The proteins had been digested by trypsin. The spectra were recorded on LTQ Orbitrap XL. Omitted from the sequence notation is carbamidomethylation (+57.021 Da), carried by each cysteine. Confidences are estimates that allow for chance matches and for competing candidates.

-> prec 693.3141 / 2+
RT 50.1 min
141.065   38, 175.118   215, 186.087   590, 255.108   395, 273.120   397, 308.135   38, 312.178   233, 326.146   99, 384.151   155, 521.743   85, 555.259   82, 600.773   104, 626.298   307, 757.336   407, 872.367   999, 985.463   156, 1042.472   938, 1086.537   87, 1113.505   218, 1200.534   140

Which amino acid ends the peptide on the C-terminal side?
Arginine, R.

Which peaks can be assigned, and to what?
175.118 = y1, 312.178 = y2, 555.259 = y4, 626.298 = y5, 757.336 = y6, 872.367 = y7, 985.463 = y8, 1042.472 = y9, 521.743 = y9^2, 1113.505 = y10, 1200.534 = y11, 600.773 = y11^2, 186.087 = b2, 273.120 = b3, 255.108 = b3-H2O, 326.146 = b4-H2O, 384.151 = b5-NH3

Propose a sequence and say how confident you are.
1. ANSAGIDMANEHR | almost certain, 99%